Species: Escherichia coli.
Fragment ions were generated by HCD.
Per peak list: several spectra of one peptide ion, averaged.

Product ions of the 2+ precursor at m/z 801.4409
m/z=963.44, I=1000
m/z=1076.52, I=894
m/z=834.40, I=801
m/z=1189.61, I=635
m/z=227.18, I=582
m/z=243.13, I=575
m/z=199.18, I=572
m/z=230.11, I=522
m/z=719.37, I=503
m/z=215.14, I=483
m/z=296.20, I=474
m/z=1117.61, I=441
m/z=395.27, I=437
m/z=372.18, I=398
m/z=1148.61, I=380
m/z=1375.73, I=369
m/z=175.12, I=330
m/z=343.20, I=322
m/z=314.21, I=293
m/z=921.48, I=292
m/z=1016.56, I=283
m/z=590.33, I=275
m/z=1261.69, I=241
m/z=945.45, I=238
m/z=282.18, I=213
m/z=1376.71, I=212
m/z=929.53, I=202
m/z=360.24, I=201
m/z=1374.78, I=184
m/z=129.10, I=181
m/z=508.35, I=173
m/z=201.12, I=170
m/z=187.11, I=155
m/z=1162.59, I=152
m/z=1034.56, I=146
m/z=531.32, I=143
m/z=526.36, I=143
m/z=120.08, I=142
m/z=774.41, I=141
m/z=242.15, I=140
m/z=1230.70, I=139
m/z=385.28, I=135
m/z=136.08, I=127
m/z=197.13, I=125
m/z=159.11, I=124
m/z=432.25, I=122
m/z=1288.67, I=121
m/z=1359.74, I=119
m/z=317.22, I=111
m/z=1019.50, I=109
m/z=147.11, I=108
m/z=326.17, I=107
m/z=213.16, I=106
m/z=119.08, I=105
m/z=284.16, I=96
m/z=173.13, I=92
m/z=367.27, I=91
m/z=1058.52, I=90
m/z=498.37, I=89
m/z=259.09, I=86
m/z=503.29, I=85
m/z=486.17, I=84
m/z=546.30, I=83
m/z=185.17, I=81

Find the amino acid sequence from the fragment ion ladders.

Neutral mass 1600.867 Da (precursor m/z 801.4409, 2+).

y ladder, starting at 19.018 for water plus a proton, read from the C-terminus:
y1 175.12: +156.10 = R
y? 503.29: +328.17 = a gap (residues unknown)
y? 590.33: +87.04 = S
y? 719.37: +129.04 = E
y? 834.40: +115.03 = perhaps D
y? 963.44: +129.04 = E
y? 1076.52: +113.08 = L/I
y? 1189.61: +113.09 = L/I
y? 1288.67: +99.06 = V
Final y -> MH+: 313.20 = a gap (residues unknown)

b ladder, starting at 1.007 for a proton, read from the N-terminus:
b2 227.18: +226.17 = perhaps L/I + L/I
b3 314.21: +87.03 = S
b5 526.36: +212.15 = a gap (could be L/I + V, in either order)

So far the sequence reads <226.17>SVLLE<115.03>ES<328.17>R, with masses in place of the unread parts. Mass does not tell L from I, so L stands for either.

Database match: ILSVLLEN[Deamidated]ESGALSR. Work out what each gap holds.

226.17 Da is IL, whose residues add up to 226.168.
115.03 Da is N[Deamidated], whose residues add up to 115.027.
328.17 Da is GALS, whose residues add up to 328.175.
Whole peptide: calculated 1600.867 Da, measured 1600.867.

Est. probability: 99%
What each peak is: 963.44 (y9), 1076.52 (y10), 834.40 (y8), 1189.61 (y11), 227.18 (b2), 243.13 (internal-LE), 199.18 (a2), 719.37 (y7), 215.14 (internal-LE-CO), 296.20 (b3-H2O), 395.27 (b4-H2O), 175.12 (y1), 314.21 (b3), 590.33 (y6), 508.35 (b5-H2O), 201.12 (internal-LS), 187.11 (internal-SV), 526.36 (b5), 242.15 (internal-GAL), 159.11 (internal-SV-CO), 1288.67 (y12), 213.16 (internal-VL), 173.13 (internal-LS-CO), 1058.52 (y10-H2O), 498.37 (a5), 503.29 (y5), 185.17 (internal-VL-CO)